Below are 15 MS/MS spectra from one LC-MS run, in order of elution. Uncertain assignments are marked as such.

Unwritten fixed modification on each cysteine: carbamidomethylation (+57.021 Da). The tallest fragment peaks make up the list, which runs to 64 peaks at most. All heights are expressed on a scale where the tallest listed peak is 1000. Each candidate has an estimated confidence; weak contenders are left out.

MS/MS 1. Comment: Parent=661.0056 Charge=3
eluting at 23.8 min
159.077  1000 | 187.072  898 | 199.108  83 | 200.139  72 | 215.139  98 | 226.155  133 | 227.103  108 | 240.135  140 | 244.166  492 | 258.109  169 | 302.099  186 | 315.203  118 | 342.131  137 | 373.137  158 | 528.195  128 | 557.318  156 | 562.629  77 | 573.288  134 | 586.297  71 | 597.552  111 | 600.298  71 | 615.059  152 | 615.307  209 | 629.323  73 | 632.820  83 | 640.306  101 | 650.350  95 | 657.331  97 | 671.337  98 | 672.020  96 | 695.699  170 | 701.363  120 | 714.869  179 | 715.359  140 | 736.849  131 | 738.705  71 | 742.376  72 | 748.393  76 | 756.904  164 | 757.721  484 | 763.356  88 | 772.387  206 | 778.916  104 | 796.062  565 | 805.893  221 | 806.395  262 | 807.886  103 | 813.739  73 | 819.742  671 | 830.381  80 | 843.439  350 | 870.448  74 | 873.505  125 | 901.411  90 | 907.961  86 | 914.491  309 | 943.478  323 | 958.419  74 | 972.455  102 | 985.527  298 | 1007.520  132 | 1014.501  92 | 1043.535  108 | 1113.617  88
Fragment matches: 806.395 is y14^2 13C, 805.893 is y14^2, 756.904 is y14-H3PO4^2, 873.505 is y8, 215.139 is a2
Ranking:
* LEKPETRSS[Phospho]PITVQTSK - 0.50
* LEKPETRS[Phospho]SPITVQTSK - 0.05
* another sequence or form - 0.45
Same sequence; the site is what is uncertain.

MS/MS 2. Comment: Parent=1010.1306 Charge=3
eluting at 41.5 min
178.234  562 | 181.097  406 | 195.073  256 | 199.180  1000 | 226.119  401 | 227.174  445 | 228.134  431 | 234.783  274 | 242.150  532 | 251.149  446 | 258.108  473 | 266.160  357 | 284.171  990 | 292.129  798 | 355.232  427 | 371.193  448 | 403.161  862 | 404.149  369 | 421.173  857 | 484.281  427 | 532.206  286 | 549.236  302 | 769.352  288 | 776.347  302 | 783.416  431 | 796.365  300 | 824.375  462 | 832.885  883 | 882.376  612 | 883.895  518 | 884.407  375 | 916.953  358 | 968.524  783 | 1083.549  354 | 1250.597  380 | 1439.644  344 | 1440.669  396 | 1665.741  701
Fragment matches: 199.180 is a2, 284.171 is y2, 832.885 is y16-H3PO4^2, 403.161 is QEY-H2O internal, 421.173 is QEY internal, 968.524 is y9, 371.193 is LQE internal, 227.174 is b2, 783.416 is y7, 484.281 is b4, 355.232 is b3, 266.160 is y2-H2O, 1083.549 is y10, 1439.644 is y14-H3PO4
Ranking:
* ILQEYQVQYTPQGDS[Phospho]DDGKGNQTVHK - 0.85
* another sequence or form - 0.15

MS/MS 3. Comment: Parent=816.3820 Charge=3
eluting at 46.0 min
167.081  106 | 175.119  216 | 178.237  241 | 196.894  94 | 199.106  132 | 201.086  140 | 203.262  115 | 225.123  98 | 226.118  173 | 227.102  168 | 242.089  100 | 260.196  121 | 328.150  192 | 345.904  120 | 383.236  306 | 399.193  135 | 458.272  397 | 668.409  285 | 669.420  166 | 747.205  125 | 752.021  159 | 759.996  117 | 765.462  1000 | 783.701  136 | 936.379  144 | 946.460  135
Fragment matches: 765.462 is y7, 458.272 is y4, 383.236 is y7^2, 668.409 is y6, 175.119 is y1, 226.118 is PQ internal, 201.086 is b2
Ranking:
* AETTEKDAVTEDS[Phospho]PQPPLPSVR - 0.45
* AETTEKDAVT[Phospho]EDSPQPPLPSVR - 0.05
* another sequence or form - 0.50
Same sequence; the site is what is uncertain.

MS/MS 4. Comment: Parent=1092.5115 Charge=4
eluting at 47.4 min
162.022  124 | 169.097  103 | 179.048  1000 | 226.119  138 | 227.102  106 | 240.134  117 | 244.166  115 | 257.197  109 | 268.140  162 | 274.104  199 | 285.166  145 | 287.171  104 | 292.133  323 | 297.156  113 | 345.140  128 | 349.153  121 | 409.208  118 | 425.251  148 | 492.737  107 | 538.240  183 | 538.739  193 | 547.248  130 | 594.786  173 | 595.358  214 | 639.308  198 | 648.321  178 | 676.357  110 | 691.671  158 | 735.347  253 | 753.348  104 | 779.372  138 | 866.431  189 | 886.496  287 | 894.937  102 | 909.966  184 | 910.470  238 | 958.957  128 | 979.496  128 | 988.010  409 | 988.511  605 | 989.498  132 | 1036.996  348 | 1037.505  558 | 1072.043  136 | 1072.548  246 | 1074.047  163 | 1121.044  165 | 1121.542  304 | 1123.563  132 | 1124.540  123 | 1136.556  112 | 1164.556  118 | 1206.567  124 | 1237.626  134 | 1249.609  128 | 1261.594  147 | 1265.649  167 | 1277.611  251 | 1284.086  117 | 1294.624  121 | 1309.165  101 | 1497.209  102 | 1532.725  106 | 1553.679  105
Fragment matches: 886.496 is y8, 735.347 is b6, 1277.611 is b11, 910.470 is y16-H3PO4^2 13C, 639.308 is b11^2, 538.739 is b9-NH3^2, 909.966 is y16-H3PO4^2, 538.240 is b9-H2O^2, 648.321 is b5, 594.786 is b10-H2O^2, 1074.047 is y19-H3PO4^2, 268.140 is b2-NH3, 1261.594 is y11-NH3, 285.166 is b2, 547.248 is b9^2, 958.957 is y16^2, 1249.609 is a11, 345.140 is SQE internal, 1206.567 is b10, 676.357 is y6, 257.197 is y2-H2O
Ranking:
* QRPHESPCTLACDTSGPEVSQIPCRPQPQS[Phospho]PLGSQEKK - 0.90

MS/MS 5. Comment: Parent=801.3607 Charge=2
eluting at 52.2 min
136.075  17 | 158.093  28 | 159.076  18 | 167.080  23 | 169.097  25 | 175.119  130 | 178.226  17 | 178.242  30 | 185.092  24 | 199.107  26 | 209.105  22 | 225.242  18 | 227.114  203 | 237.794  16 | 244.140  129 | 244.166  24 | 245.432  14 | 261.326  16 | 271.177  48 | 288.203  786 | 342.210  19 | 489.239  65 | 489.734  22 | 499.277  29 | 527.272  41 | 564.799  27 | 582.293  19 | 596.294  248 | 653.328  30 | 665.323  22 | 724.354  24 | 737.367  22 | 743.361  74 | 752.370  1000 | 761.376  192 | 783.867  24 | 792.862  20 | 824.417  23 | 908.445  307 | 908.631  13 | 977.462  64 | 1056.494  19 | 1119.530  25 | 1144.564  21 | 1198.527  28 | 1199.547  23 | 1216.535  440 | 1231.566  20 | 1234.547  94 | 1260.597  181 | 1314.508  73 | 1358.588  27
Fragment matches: 752.370 is prec-H3PO4^2, 288.203 is y2, 1216.535 is b11-H3PO4, 908.445 is y8, 596.294 is b5-H3PO4, 227.114 is b2-NH3, 1260.597 is y11-H3PO4, 175.119 is y1, 244.140 is b2, 1314.508 is b11, 489.239 is y9-H3PO4^2, 977.462 is y9-H3PO4, 271.177 is y2-NH3, 527.272 is b4, 653.328 is y5, 499.277 is a4, 158.093 is y1-NH3, 1358.588 is y11, 724.354 is y6, 185.092 is PS internal, 167.080 is PS-H2O internal, 159.076 is SA internal, 136.075 is Y immonium
Ranking:
* SRPWS[Phospho]PSASYDLR - 0.99

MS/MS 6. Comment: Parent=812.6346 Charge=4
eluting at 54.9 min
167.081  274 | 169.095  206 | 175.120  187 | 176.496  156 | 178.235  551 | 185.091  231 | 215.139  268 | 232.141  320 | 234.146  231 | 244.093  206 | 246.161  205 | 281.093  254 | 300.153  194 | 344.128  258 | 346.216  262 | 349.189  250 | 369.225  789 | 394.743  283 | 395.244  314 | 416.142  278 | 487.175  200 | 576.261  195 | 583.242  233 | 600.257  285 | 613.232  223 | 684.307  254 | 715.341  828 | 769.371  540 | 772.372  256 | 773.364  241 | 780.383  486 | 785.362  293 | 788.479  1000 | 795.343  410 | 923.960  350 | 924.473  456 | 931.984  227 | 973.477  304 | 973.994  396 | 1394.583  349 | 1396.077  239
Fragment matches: 788.479 is y7, 369.225 is y3, 780.383 is y14-H3PO4^2, 923.960 is y17-H3PO4^2, 600.257 is b6, 394.743 is y7^2, 416.142 is DGNE internal, 346.216 is y6^2, 583.242 is b6-NH3, 244.093 is ADG internal, 300.153 is b3, 175.120 is y1
Ranking:
* IADGNEITTGTMVSSIDSEKQDS[Phospho]PPPKPPR - 0.45
* IADGNEITTGTMVSSIDS[Phospho]EKQDSPPPKPPR - 0.30
* IADGNEITTGTMVSS[Phospho]IDSEKQDSPPPKPPR - 0.05
* IADGNEITTGTMVS[Phospho]SIDSEKQDSPPPKPPR - 0.05
Same sequence; the site is what is uncertain.

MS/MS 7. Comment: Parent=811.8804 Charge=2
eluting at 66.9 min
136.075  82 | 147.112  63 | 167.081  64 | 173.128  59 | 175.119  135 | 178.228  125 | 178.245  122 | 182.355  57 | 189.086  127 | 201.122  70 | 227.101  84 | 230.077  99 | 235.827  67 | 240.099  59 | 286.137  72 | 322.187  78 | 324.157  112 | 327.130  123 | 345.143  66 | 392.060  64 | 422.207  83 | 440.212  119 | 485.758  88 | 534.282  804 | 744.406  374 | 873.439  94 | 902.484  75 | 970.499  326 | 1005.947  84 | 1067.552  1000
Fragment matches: 1067.552 is y9, 534.282 is y9^2, 744.406 is y6, 970.499 is y8, 175.119 is y1, 189.086 is b2, 324.157 is PPE internal, 873.439 is y7, 485.758 is y8^2, 227.101 is PE internal, 345.143 is b4-H3PO4
Ranking:
* STSS[Phospho]LPPEPMEIVR - 0.50
* STS[Phospho]SLPPEPMEIVR - 0.45
Same sequence; the site is what is uncertain.

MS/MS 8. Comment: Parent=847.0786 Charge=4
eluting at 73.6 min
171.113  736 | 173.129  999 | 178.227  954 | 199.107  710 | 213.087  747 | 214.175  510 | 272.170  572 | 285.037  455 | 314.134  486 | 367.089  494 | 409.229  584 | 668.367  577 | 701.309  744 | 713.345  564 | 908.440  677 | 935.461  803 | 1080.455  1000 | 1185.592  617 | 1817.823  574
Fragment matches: 1080.455 is y8, 701.309 is y5, 171.113 is a2, 199.107 is b2, 314.134 is b3
Ranking:
* TPDTDFTGHS[Phospho]LFDSDVEMDDYTDHEQCK - 0.20
* TPDTDFTGHSLFDS[Phospho]DVEMDDYTDHEQCK - 0.15
* TPDTDFT[Phospho]GHSLFDSDVEMDDYTDHEQCK - 0.10
* TPDTDFTGHSLFDSDVEMDDY[Phospho]TDHEQCK - 0.05
* another sequence or form - 0.50
Same sequence; the site is what is uncertain.

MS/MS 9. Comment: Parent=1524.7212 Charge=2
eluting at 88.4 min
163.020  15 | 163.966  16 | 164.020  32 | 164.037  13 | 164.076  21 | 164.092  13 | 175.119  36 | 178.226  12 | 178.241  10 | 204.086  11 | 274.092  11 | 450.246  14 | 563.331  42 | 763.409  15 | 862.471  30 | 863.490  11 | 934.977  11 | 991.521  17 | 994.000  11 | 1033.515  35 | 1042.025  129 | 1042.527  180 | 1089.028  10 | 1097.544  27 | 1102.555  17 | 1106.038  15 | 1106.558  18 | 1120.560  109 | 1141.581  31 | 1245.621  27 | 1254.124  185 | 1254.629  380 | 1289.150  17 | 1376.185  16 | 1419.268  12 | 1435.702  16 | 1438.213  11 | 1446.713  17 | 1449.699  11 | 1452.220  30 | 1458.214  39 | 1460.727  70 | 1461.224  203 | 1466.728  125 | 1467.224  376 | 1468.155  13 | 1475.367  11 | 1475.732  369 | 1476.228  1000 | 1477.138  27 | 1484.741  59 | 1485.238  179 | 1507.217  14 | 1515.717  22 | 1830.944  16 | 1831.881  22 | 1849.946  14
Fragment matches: 1476.228 is prec-H3PO4^2 13C, 1254.629 is y22^2 13C, 1475.732 is prec-H3PO4^2, 1254.124 is y22^2, 1042.527 is y18^2 13C, 1042.025 is y18^2, 1120.560 is y9, 563.331 is y4, 175.119 is y1, 1033.515 is y18-NH3^2, 1141.581 is y20^2, 862.471 is y7, 1245.621 is y22-NH3^2, 1097.544 is y19-NH3^2, 1515.717 is prec-H2O^2, 1102.555 is y9-H2O, 991.521 is y8, 1435.702 is y12, 763.409 is y6, 450.246 is y3
Ranking:
* S[Phospho]LSSSPQAQPPRPAELSDEEVAELFQR - 0.45
* SLSSS[Phospho]PQAQPPRPAELSDEEVAELFQR - 0.30
* SLS[Phospho]SSPQAQPPRPAELSDEEVAELFQR - 0.05
* SLSS[Phospho]SPQAQPPRPAELSDEEVAELFQR - 0.05
Same sequence; the site is what is uncertain.

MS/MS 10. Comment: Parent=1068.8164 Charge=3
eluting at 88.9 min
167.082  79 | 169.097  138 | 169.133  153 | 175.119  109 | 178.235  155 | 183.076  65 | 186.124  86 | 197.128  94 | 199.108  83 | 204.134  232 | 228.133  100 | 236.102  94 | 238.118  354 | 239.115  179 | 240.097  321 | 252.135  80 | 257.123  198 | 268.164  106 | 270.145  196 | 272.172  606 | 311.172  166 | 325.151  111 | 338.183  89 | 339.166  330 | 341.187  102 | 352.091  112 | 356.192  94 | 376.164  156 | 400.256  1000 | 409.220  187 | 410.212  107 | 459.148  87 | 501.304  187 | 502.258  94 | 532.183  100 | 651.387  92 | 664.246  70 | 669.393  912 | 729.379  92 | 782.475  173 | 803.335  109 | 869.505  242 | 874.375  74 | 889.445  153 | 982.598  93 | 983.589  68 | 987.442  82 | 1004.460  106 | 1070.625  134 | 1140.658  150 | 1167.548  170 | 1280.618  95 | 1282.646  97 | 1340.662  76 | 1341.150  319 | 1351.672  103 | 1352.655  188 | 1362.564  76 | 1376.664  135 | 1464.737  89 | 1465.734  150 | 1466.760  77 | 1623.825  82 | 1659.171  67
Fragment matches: 400.256 is y4, 669.393 is y7, 238.118 is b3-H3PO4, 869.505 is y9, 204.134 is y2, 270.145 is PAT internal, 501.304 is y5, 782.475 is y8, 1140.658 is y12, 352.091 is PSS[Phospho] internal, 325.151 is b4-H3PO4, 803.335 is b8-H3PO4, 982.598 is y10, 651.387 is y7-H2O, 186.124 is y2-H2O, 252.135 is PAT-H2O internal
Ranking:
* S[Phospho]APSS[Phospho]PTLDCEKMDSAVQASLSLPATPVGK - 0.30
* SAPS[Phospho]S[Phospho]PTLDCEKMDSAVQASLSLPATPVGK - 0.10
* SAPSS[Phospho]PTLDCEKMDS[Phospho]AVQASLSLPATPVGK - 0.10
* S[Phospho]APSSPT[Phospho]LDCEKMDSAVQASLSLPATPVGK - 0.10
* another sequence or form - 0.40
Same sequence; the site is what is uncertain.

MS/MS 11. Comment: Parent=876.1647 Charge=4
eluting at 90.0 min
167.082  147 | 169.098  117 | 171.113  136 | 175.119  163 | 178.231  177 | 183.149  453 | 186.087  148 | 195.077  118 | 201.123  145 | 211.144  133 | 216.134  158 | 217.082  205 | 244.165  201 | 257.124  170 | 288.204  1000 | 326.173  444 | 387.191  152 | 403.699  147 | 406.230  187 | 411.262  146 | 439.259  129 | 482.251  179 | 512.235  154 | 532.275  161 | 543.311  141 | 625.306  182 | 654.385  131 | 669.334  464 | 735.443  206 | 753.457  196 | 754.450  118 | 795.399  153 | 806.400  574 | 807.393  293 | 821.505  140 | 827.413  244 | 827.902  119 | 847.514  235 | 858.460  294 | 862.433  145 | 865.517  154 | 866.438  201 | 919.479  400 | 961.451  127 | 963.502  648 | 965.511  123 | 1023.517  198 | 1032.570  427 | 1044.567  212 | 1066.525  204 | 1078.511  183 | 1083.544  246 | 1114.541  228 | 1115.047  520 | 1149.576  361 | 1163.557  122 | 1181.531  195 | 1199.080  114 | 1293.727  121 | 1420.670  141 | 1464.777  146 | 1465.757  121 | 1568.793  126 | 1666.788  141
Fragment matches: 288.204 is y2, 806.400 is y6, 669.334 is y5, 326.173 is PID internal, 1032.570 is y8, 919.479 is y7, 1066.525 is y18-NH3^2, 257.124 is b3, 175.119 is y1, 532.275 is y4, 403.699 is y6^2, 1464.777 is y12, 1666.788 is y29-H3PO4^2, 439.259 is PIDL internal, 961.451 is y16-NH3^2, 1465.757 is b14-H3PO4
Ranking:
* AGQPIDLS[Phospho]KVPS[Phospho]PLTDEEGDFILIHHEDLR - 0.45
* AGQPIDLSKVPS[Phospho]PLT[Phospho]DEEGDFILIHHEDLR - 0.30
* AGQPIDLS[Phospho]KVPSPLT[Phospho]DEEGDFILIHHEDLR - 0.10
Same sequence; the site is what is uncertain.

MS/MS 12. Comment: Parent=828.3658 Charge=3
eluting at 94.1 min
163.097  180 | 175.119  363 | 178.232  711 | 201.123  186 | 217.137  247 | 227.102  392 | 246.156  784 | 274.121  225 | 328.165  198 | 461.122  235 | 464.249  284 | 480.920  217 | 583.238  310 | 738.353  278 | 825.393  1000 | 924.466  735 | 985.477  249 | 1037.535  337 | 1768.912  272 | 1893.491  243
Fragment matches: 825.393 is y7, 246.156 is y2, 924.466 is y8, 175.119 is y1, 1037.535 is y9, 738.353 is y6, 274.121 is CL internal
Ranking:
* SS[Phospho]PCLDRDNSSFLVSFMVDAR - 0.55
* SSPCLDRDNS[Phospho]SFLVSFMVDAR - 0.15
* S[Phospho]SPCLDRDNSSFLVSFMVDAR - 0.10
* SSPCLDRDNSS[Phospho]FLVSFMVDAR - 0.10
Same sequence; the site is what is uncertain.

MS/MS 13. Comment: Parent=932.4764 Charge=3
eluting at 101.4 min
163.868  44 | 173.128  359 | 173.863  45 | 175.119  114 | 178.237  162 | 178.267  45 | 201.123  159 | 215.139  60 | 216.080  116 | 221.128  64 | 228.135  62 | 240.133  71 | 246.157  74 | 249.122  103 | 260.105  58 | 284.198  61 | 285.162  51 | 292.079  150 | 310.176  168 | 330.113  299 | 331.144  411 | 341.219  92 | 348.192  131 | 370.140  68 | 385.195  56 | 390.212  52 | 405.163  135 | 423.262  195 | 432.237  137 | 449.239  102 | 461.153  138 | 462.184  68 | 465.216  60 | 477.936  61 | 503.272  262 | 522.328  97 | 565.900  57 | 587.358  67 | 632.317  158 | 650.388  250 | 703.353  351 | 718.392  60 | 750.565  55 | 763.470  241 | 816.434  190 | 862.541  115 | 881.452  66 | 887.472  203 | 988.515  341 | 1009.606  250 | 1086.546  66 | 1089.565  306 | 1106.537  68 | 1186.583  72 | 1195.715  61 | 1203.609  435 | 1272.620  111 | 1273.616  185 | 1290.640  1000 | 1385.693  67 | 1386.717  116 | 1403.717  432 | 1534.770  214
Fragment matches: 173.128 is a2, 650.388 is y6, 1009.606 is y9, 763.470 is y7, 423.262 is y3, 310.176 is y2, 201.123 is b2, 348.192 is b3, 862.541 is y8, 449.239 is b4, 522.328 is y4, 341.219 is VLGA internal, 228.135 is GAV internal, 284.198 is AVL internal, 1195.715 is y11
Ranking:
* SIFTPVS[Phospho]SKELDESSVFVLGAVLYK - 0.35
* SIFTPVSS[Phospho]KELDESSVFVLGAVLYK - 0.25
* SIFTPVSSKELDES[Phospho]SVFVLGAVLYK - 0.20
* SIFT[Phospho]PVSSKELDESSVFVLGAVLYK - 0.05
* another sequence or form - 0.15
Same sequence; the site is what is uncertain.
Probably co-isolated: AVCMLSNTTAIAEAWAR [z=2] - 175.119 is y1, 246.157 is y2, 331.144 is b3, 432.237 is y3, 462.184 is b4, 503.272 is y4, 632.317 is y5, 703.353 is y6, 816.434 is y7, 887.472 is y8, 988.515 is y9, 1089.565 is y10, 1203.609 is y11, 1290.640 is y12, 1534.770 is y14

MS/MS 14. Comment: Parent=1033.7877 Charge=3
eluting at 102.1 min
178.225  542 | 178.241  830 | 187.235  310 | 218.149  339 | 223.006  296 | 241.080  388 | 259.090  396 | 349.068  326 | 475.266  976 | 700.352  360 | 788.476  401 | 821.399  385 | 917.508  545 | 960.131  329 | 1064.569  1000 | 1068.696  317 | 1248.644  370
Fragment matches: 1064.569 is y9, 475.266 is y4, 917.508 is y8, 788.476 is y7, 259.090 is EE internal, 241.080 is EE-H2O internal, 700.352 is b8, 218.149 is y2
Ranking:
* VGAGSQTVETGS[Phospho]ET[Phospho]EEEAIFESLIWAAK - 0.10
* VGAGSQTVET[Phospho]GS[Phospho]ETEEEAIFESLIWAAK - 0.10
* VGAGS[Phospho]QTVETGS[Phospho]ETEEEAIFESLIWAAK - 0.05
* VGAGSQTVET[Phospho]GSET[Phospho]EEEAIFESLIWAAK - 0.05
* another sequence or form - 0.70
Same sequence; the site is what is uncertain.

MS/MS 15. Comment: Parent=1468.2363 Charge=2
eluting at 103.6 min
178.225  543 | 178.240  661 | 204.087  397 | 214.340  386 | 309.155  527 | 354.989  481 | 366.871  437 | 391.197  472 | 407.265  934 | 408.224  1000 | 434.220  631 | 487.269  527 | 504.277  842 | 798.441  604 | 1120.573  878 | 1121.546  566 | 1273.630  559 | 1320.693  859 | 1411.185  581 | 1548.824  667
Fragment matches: 408.224 is b4, 407.265 is PPVI internal, 1120.573 is y10, 1320.693 is y12, 504.277 is b5-NH3, 1548.824 is y14, 434.220 is y4, 1411.185 is y26^2, 309.155 is b3, 391.197 is b4-NH3
Ranking:
* NPPVILYDEATSSLDSITEETILGAMR - 0.90

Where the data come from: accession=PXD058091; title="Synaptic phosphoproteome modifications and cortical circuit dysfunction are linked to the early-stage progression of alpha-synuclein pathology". Organism: Mus musculus. Sample conditions: strain: C57; material: sensorimotor cortex homogenate; treatment: alpha-synuclein preformed fibrils; time: 3 months post-injection; extract: phosphopeptide enrichment (PolyMAC). The protein sample was treated with trypsin for digestion. The spectra come from Orbitrap Fusion Lumos, and fragmentation was by HCD.